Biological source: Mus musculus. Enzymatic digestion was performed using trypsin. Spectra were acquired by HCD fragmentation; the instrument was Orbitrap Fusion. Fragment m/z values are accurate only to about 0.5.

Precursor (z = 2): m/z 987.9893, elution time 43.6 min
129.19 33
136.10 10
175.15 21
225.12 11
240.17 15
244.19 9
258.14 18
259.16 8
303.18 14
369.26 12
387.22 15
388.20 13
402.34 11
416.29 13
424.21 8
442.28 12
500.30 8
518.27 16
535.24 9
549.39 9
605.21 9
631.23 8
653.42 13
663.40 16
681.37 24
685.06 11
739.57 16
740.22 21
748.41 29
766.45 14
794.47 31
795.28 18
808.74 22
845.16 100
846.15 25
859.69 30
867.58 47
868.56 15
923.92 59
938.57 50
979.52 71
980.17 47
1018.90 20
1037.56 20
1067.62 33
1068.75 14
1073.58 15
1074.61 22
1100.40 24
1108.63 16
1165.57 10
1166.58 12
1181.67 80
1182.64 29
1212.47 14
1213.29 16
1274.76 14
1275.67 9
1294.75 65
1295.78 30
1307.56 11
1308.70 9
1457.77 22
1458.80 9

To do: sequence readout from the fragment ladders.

The precursor appears at m/z 987.9893 with charge 2+; its neutral mass is 1973.964 Da.

Starting from water plus a proton (19.018), the y series reads from the C-terminus:
y2 303.18: +284.16 = a gap consistent with F + H, or H + M(+15.99), or K/Q + R
y3 402.34: +99.16 = V
y4 549.39: +147.05 = F
y ion 867.58: +318.19 = an unassigned stretch
y ion 938.57: +70.99 = A
y ion 1067.62: +129.05 = E
y ion 1181.67: +114.05 = N
y ion 1294.75: +113.08 = L/I
y ion 1457.77: +163.02 = Y
How far from the last y ion to MH+? 517.20 = an unassigned stretch

Stepping through the b ions from the N-terminus, beginning from a proton (1.007):
b2 258.14: +257.13 = a gap consistent with A + W, or E + K/Q, or R + T
b3 387.22: +129.08 = E
b4 518.27: +131.05 = M
b5 681.37: +163.10 = Y
b6 794.47: +113.10 = L/I
b8 1037.56: +243.09 = a gap consistent with D + K/Q, or E + N, or G + W, or R + S
b9 1108.63: +71.07 = A
b10 1165.57: +56.94 = G

b 1165.57 plus y 549.39 differs from the neutral mass plus two protons by 261.02 = a gap consistent with F + N, or M(+15.99) + N

The steps fix <gap 257.13>EMYLNEAG<gap 261.02>FV<gap 284.16>, where a mass stands for residues that they leave open. Any L could be I.

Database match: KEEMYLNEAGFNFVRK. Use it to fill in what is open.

Gap 257.13 -> KE (257.138)
Gap 261.02 -> FN (261.111)
Gap 284.16 -> RK (284.196)
The peptide's calculated mass is 1973.967 Da.

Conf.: 0.99
Annotation: y2 = 303.18, y3 = 402.34, y4 = 549.39, y7 = 867.58, y8 = 938.57, y9 = 1067.62, y10 = 1181.67, y11 = 1294.75, y12 = 1457.77, y14(2+) = 859.69, y15(2+) = 923.92, b2 = 258.14, b3 = 387.22, b4 = 518.27, b5 = 681.37, b6 = 794.47, b8 = 1037.56, b9 = 1108.63, b10 = 1165.57, y1-H2O = 129.19, b2-H2O = 240.17, b3-H2O = 369.26, b4-H2O = 500.30, a5 = 653.42, a6 = 766.45, y5 or b5-H2O = 663.40, imm(Y) = 136.10, b6 isotope = 795.28, y7 isotope = 868.56, y9 isotope = 1068.75, y10 isotope = 1182.64, y11 isotope = 1295.78, y12 isotope = 1458.80